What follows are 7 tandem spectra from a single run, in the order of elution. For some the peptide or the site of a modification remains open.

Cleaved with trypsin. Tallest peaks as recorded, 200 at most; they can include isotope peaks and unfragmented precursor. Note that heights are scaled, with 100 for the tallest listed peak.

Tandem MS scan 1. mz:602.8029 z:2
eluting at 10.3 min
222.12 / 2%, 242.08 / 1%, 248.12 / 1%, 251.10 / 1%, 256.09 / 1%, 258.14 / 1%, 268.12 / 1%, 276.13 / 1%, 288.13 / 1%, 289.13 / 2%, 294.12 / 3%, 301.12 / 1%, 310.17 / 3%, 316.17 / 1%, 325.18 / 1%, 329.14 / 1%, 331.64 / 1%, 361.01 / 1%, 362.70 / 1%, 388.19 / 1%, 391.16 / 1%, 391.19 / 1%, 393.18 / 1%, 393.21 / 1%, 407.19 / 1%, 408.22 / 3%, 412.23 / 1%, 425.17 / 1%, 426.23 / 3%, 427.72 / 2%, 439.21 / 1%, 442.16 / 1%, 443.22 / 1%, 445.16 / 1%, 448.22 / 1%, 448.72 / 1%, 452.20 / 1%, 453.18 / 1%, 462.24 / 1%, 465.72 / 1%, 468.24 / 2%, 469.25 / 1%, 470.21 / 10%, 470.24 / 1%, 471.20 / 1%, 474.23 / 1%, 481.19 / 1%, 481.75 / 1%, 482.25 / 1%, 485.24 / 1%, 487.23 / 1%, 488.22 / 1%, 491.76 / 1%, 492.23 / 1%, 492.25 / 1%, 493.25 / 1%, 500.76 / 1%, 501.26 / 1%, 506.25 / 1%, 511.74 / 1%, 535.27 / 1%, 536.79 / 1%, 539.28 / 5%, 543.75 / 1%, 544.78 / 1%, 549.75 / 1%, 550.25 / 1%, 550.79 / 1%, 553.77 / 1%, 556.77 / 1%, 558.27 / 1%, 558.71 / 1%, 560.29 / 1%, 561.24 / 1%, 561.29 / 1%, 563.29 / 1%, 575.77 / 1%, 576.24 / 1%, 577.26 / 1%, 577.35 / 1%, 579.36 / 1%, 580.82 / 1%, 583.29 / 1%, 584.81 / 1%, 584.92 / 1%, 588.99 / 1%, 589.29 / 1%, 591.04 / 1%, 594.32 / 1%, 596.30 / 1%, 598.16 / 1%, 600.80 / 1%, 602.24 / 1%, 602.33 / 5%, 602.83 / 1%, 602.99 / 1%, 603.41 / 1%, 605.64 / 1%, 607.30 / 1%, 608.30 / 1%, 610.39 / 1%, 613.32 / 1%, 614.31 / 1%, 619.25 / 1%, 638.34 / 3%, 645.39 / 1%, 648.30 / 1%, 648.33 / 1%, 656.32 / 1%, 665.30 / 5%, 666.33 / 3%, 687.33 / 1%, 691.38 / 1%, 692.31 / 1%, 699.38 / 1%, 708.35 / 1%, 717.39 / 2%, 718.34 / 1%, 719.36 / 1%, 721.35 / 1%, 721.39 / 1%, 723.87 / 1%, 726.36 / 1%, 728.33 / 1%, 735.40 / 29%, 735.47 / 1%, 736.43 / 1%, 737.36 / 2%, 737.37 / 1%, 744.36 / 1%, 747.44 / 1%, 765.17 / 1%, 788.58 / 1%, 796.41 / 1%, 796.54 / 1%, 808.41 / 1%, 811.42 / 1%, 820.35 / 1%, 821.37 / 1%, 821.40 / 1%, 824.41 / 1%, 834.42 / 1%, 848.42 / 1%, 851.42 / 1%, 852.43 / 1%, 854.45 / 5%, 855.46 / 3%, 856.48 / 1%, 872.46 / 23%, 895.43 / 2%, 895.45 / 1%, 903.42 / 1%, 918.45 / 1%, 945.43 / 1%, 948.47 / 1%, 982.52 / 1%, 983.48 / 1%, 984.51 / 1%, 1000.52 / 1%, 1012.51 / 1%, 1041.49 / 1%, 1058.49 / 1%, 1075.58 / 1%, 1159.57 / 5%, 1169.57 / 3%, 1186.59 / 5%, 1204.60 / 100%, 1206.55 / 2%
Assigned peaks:
ion	m/z
y2	310.17
internal PVAG	325.18
y3-H2O	393.21
internal PVAGT	426.23
y8-H2O++	427.72
b8-H2O++	439.21
b8++	448.22
b3-H2O	452.20
b3-NH3	453.18
y4	468.24
b3	470.21
y9-NH3++	492.25
y9++	500.76
y5	539.28
internal PVAGTY	589.29
y6	638.34
b5	666.33
y7-H2O	717.39
b6-H2O	719.36
y7	735.40
b6	737.36
y8-H2O	854.45
y8-H2O M+1	855.46
y8	872.46
b8	895.43
y9-H2O	982.52
y9-NH3	983.48
y9	1000.52
b9-NH3	1041.49
b9	1058.49
precursor	1204.60
Best candidate: (cam)-FQHPVAGTYK
Conf.: fairly confident
PTMs: carbamidomethylation on the N-terminus | Molecular formula: C56H81N15O15 | Error: -10.3 ppm | Measured neutral mass: 1203.591 Da

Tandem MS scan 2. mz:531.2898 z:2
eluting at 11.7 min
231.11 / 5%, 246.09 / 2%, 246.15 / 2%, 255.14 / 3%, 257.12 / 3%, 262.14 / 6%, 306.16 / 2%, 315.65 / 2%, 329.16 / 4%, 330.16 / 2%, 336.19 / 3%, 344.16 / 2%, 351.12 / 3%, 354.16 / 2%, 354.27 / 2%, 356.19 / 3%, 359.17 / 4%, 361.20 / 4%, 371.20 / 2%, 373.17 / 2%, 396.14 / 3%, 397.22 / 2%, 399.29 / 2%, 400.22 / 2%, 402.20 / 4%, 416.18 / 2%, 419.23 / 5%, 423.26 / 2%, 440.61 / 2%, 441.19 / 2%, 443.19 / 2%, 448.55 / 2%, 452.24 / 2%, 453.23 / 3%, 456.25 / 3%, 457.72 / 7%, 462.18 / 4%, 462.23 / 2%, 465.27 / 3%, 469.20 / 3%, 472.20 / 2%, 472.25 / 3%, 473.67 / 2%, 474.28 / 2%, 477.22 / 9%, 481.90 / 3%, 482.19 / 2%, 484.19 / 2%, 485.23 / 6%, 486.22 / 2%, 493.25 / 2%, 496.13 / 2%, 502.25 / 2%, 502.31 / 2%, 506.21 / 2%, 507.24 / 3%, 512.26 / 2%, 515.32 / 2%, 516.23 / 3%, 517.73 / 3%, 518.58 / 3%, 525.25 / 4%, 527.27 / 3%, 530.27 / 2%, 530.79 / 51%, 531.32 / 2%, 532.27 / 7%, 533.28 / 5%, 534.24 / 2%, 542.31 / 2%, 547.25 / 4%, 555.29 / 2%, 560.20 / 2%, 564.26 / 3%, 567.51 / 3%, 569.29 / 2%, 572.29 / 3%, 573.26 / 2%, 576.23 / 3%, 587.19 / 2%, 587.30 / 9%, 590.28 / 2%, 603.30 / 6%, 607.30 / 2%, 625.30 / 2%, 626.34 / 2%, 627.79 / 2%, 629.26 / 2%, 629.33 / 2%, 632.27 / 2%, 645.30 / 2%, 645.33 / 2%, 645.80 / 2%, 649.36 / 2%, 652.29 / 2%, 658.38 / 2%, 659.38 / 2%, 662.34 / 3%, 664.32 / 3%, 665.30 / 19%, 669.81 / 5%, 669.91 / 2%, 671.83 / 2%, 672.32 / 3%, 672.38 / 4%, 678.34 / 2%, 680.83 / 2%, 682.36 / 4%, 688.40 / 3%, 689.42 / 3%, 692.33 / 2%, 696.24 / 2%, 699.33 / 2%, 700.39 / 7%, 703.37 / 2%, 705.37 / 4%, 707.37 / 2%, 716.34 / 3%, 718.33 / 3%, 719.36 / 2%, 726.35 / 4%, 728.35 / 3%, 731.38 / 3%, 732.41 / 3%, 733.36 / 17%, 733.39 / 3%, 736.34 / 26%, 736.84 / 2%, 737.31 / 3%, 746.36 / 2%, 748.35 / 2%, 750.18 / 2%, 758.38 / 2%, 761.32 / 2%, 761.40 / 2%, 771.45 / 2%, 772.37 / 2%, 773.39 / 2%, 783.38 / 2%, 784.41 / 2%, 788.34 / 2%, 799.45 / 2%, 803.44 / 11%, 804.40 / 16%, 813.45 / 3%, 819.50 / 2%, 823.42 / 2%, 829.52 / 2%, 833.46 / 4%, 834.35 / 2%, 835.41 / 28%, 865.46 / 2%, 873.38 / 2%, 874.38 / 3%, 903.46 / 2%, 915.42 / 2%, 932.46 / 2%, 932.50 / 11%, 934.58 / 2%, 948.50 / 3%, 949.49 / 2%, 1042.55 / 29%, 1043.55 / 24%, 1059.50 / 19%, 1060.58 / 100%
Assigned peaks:
ion	m/z
y2	262.14
y3	361.20
b3	373.17
y4	474.28
precursor++	530.79
b5-H2O	569.29
b5	587.30
a6	672.38
b6-H2O	682.36
b6	700.39
a7	771.45
b7	799.45
y7	803.44
y8	932.50
precursor	1060.58
Best candidate: KEDITLVDK picked at isotope +1
Conf.: doubtful
Measured neutral mass: 1060.565 Da (M+1 peak)

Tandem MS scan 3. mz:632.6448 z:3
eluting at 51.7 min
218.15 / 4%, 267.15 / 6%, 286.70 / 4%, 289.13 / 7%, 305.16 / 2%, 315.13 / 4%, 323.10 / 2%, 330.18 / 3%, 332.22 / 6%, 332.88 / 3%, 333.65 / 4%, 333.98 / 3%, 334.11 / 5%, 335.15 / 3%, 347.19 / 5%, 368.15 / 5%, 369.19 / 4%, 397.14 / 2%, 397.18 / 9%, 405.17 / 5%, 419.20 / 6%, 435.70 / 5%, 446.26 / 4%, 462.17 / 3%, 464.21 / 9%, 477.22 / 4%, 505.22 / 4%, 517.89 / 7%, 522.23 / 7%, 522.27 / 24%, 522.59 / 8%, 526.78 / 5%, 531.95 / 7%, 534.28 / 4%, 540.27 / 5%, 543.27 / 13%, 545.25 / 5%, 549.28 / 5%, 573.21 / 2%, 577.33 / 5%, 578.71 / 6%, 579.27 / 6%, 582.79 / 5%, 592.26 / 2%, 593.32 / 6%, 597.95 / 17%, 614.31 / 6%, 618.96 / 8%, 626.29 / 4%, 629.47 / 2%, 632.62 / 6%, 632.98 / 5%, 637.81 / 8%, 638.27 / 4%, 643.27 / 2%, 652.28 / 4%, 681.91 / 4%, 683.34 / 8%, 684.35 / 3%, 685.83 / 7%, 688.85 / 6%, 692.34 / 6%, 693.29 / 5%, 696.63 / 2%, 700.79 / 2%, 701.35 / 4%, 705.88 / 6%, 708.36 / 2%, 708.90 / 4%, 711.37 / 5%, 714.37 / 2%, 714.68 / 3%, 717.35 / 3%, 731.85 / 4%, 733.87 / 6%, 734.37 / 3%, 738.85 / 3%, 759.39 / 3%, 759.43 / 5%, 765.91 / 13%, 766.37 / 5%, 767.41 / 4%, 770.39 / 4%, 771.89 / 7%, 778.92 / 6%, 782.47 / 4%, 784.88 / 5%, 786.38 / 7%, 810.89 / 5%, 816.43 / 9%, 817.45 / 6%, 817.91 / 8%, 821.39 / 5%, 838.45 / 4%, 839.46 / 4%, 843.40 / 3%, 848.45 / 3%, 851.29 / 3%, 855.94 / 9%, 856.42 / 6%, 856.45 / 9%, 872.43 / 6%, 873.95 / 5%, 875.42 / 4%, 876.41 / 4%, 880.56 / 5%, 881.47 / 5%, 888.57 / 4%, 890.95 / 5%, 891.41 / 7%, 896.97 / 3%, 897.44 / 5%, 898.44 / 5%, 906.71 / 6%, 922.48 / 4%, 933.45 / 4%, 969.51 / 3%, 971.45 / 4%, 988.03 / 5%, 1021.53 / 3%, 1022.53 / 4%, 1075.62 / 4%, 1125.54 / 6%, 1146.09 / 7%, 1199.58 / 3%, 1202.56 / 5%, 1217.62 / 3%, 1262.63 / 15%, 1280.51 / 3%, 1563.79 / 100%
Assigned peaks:
ion	m/z
y2	218.15
a3	305.16
y3	347.19
y4	446.26
y5	593.32
internal PTDTKA	614.31
y12++	683.34
y6	708.36
y13++	733.87
y13++ M+1	734.37
b14-H2O++	766.37
y15++	855.94
y15++ M+1	856.45
b8	875.42
y8-NH3	933.45
y9	1021.53
y14	1563.79
Best candidate: NAFPTDTKAELDFVEAK
Conf.: confident
PTMs: none | Molecular formula: C85H130N20O29 | Error: -9.8 ppm | Measured neutral mass: 1894.913 Da | Cleavage: one end was not made by the enzyme

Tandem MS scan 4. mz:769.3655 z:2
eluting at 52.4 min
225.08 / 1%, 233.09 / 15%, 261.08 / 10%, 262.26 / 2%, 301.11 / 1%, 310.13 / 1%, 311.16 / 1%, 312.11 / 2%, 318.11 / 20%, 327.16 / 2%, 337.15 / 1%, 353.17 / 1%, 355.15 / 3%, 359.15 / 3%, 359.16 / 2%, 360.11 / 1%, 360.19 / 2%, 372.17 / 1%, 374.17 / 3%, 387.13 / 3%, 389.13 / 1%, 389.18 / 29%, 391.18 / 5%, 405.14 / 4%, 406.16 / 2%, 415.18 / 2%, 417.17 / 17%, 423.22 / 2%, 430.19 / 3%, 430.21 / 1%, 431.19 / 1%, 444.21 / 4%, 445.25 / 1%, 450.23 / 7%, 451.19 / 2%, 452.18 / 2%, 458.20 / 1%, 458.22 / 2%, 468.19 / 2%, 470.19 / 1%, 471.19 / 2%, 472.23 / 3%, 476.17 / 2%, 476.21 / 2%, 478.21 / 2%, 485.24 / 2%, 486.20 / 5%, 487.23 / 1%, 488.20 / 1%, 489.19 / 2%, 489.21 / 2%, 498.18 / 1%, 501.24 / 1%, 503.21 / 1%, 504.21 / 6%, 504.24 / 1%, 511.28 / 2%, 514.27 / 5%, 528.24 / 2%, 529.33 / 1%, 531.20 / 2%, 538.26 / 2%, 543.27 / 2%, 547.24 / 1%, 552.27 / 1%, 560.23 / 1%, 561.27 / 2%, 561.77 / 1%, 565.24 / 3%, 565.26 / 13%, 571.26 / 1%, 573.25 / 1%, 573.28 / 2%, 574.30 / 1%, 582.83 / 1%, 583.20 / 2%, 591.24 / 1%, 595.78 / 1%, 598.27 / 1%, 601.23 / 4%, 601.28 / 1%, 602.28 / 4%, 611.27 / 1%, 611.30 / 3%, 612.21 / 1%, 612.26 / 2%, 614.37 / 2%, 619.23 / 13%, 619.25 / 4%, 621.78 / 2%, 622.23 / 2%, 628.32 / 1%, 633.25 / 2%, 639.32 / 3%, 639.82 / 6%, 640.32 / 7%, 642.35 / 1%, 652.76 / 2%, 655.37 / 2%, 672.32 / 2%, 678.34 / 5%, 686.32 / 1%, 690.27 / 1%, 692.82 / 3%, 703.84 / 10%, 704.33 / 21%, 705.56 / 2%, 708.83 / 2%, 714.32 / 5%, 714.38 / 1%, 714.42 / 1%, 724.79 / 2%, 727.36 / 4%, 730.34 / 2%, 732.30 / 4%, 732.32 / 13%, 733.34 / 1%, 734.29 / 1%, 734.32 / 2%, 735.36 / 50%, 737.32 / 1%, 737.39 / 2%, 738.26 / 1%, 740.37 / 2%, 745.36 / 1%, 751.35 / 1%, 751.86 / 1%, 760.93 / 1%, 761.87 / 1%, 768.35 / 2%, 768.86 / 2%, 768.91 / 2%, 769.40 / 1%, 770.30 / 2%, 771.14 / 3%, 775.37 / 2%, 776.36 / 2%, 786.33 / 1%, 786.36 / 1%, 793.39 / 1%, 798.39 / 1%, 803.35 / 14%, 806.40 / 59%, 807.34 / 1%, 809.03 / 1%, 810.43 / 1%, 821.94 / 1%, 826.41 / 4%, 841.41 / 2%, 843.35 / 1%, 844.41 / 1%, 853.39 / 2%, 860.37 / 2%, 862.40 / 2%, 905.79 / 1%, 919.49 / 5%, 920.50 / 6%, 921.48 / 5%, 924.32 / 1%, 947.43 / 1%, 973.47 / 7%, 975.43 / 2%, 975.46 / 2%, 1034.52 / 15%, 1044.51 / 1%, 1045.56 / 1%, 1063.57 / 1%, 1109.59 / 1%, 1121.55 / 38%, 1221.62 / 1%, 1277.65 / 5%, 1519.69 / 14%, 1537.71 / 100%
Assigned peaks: nothing assigned
Best candidate: unassigned
Measured neutral mass: 1536.716 Da

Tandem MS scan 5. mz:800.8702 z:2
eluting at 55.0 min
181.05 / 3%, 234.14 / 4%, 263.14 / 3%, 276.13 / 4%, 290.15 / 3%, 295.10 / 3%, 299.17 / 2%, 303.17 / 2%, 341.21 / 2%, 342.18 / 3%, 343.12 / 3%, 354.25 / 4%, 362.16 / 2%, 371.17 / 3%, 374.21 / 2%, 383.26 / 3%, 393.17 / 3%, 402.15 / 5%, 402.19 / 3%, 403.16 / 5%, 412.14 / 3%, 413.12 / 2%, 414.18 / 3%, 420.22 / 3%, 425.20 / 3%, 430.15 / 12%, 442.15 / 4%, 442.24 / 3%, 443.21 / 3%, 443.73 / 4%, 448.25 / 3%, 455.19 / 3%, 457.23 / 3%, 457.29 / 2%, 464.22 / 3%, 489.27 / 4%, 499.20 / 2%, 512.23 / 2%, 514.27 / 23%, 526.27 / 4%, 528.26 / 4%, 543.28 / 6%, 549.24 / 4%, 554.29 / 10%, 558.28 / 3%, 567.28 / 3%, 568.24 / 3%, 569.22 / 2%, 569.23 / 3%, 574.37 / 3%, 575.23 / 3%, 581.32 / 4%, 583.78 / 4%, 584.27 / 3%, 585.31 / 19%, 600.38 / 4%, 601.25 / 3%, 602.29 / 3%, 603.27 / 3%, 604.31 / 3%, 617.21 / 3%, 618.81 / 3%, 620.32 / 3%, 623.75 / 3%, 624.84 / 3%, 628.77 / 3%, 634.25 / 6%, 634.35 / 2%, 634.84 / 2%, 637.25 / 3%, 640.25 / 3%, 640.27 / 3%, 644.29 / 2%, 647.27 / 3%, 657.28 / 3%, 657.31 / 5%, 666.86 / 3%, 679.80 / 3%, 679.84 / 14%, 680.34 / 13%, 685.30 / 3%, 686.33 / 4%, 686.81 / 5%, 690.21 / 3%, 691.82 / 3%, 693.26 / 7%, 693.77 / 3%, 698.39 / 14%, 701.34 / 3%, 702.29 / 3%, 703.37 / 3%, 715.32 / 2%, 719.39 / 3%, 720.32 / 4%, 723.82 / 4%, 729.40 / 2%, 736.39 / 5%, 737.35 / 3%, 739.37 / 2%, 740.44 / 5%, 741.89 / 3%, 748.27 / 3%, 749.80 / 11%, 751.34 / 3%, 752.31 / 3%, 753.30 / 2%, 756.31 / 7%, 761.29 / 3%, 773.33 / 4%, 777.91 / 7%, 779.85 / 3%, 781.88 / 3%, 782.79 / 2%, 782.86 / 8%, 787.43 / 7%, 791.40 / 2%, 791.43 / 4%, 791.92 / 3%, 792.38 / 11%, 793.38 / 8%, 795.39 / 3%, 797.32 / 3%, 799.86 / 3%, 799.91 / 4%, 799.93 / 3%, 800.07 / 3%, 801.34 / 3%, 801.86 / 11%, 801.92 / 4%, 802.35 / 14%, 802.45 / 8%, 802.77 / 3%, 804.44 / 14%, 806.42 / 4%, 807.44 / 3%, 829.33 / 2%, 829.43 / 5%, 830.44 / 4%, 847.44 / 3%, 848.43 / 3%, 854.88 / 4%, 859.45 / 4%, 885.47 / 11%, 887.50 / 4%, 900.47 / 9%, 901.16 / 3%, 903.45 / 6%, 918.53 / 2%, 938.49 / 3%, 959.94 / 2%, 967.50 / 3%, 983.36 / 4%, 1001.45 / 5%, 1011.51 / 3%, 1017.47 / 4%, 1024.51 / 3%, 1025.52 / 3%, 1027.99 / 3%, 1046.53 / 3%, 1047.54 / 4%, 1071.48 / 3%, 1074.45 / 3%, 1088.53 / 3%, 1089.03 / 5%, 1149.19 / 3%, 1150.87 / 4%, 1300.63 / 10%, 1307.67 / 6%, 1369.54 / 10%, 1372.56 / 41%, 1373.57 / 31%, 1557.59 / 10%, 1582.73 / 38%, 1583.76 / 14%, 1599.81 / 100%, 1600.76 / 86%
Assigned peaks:
ion	m/z
y2	303.17
y3	374.21
b4-H2O	412.14
b4-NH3	413.12
b4	430.15
y5	600.38
b6-NH3	617.21
b6	634.25
y12++	686.33
y7-CH4SO	740.44
y7-NH3	787.43
b7	797.32
y7	804.44
y8	967.50
b9-H2O	983.36
y9	1024.51
y9 M+1	1025.52
y11	1300.63
y12-CH4SO	1307.67
Best candidate: DNAEFGYGM(ox)LLAQR
Conf.: tentative
Measured neutral mass: 1599.726 Da

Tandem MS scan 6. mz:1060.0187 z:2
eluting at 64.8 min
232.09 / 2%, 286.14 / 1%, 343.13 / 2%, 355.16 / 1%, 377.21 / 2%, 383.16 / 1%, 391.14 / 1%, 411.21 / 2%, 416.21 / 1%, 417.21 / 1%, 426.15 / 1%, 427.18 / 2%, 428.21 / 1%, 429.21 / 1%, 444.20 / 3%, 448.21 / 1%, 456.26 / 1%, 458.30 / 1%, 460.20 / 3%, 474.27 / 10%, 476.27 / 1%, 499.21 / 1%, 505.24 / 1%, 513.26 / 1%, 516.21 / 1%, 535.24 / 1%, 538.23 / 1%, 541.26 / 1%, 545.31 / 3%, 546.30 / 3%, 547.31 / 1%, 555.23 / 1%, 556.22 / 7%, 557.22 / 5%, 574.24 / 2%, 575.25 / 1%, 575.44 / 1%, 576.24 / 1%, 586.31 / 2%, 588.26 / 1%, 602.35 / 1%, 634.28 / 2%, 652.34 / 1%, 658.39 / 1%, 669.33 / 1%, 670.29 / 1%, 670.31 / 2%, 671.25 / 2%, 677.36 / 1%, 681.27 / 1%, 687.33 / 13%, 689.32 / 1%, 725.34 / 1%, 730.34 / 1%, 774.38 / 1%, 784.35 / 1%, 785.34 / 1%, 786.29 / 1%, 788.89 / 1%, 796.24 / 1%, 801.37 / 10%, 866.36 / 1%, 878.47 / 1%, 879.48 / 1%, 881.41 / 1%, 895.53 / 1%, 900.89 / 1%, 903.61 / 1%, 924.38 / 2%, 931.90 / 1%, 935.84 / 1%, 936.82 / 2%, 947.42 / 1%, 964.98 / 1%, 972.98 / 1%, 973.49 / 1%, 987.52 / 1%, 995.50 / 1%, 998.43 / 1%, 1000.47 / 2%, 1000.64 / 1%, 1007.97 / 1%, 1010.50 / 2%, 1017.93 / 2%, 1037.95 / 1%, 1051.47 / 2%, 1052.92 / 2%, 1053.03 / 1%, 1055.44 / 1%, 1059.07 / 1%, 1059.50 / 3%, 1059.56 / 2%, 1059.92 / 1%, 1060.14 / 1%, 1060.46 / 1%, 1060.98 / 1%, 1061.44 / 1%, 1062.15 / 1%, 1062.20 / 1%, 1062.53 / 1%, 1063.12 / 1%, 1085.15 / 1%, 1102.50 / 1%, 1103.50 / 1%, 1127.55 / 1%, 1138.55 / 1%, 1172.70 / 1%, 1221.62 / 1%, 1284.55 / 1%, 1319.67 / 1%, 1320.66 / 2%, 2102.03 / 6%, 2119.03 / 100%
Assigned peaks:
ion	m/z
b3	232.09
y3	377.21
y4-H2O	456.26
b5	460.20
y4	474.27
y5	545.31
b6	574.24
y6	658.39
b7-H2O	669.33
b7-NH3	670.31
b7	687.33
b8-NH3	784.35
b8	801.37
y8	878.47
y8 M+1	879.48
b9-NH3	881.41
y18++	972.98
y18++ M+1	973.49
y19-NH3++	1007.97
y11	1221.62
Best candidate: SSGVENINPDLDYGIAPMVK
Conf.: fairly confident
PTMs: none | Molecular formula: C92H147N23O32S | Error: -3.5 ppm | Measured neutral mass: 2118.023 Da | Cleavage: one end was not made by the enzyme

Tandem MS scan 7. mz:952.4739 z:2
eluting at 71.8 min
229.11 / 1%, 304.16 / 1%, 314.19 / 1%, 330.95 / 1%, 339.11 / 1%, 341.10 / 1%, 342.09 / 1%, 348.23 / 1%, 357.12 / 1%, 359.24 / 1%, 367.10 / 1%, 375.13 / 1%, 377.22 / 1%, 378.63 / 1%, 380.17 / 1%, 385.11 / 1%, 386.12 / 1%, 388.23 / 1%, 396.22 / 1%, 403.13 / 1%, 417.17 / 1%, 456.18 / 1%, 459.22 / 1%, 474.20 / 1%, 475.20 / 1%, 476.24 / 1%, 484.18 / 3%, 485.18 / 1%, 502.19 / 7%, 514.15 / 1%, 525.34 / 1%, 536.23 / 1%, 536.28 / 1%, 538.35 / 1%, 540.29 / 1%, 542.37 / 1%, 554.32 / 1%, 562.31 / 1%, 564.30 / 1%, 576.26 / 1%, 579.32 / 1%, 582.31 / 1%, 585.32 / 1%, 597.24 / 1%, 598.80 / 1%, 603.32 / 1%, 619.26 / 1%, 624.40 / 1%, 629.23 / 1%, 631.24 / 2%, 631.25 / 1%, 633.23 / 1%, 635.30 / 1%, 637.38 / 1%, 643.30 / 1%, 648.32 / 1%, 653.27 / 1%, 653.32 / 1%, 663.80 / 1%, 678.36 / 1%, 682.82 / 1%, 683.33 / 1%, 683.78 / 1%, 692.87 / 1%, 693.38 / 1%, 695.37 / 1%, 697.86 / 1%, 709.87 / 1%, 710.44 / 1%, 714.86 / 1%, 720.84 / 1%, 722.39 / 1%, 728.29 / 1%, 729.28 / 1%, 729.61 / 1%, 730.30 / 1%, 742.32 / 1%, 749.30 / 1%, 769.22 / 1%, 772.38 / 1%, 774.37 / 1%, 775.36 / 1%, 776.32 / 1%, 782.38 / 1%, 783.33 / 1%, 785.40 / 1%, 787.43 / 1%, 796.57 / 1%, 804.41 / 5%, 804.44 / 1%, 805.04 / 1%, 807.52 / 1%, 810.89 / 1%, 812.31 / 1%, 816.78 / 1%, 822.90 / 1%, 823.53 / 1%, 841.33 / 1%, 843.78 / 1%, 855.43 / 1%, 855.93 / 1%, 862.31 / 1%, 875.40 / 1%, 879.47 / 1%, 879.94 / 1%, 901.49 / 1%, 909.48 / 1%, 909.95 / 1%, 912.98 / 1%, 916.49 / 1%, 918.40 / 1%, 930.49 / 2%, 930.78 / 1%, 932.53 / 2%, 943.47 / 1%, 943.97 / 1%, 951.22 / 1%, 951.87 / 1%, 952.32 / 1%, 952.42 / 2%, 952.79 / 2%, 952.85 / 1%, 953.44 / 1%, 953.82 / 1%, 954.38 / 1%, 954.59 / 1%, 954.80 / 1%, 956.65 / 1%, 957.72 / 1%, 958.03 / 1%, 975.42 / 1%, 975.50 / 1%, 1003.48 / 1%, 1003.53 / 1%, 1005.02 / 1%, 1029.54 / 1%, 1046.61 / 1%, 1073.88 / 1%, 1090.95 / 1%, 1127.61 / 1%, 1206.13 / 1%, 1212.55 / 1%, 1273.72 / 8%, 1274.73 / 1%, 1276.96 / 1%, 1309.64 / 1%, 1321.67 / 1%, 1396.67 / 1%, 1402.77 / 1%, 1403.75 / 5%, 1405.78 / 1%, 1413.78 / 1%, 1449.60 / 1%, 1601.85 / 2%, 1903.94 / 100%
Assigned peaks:
ion	m/z
b4-H2O	385.11
b4-H2O M+1	386.12
b4	403.13
a5	474.20
a5 M+1	475.20
b5-H2O	484.18
b5-H2O M+1	485.18
b5	502.19
y4-NH3	562.31
y4	579.32
b6	631.24
y11-H2O++	692.87
b7	728.29
y6	804.44
y7	932.53
precursor-H2O++	943.47
precursor-NH3++	943.97
y10	1273.72
y10 M+1	1274.73
y11	1402.77
precursor	1903.94
Best candidate: C(pyrocam)GTTVEPMIKPQWFVK
Conf.: doubtful
Measured neutral mass: 1902.933 Da